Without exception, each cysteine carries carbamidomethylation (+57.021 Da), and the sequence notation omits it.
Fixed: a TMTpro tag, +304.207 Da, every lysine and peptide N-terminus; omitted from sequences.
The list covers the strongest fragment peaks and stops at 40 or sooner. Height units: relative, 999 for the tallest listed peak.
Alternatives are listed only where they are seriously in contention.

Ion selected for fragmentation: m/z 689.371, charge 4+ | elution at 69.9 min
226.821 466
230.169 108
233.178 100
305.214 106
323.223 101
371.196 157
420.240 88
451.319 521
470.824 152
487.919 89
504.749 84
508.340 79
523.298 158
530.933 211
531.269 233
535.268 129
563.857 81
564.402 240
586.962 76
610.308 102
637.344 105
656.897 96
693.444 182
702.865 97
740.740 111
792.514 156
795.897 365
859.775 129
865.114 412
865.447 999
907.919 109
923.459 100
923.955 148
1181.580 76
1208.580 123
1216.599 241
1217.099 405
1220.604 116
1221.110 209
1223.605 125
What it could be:
1. DDTTRDTFWWADKGK (confidence 0.99)
Chemical formula: C106[13C]21H191N25[15N]6O36
Theoretical neutral mass: 2753.4595 Da
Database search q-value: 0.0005
Observed mass: 2753.455 Da
Ions assigned:
mz,ion
305.214,intact tag
420.240,b1
451.319,y1
470.824,y3^2
504.749,b6^2
508.340,y2
535.268,b2
563.857,y5^2
656.897,y6^2
740.740,y13^3
907.919,b12^2

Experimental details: The digestion used trypsin. Spectra were acquired on Orbitrap Fusion Lumos.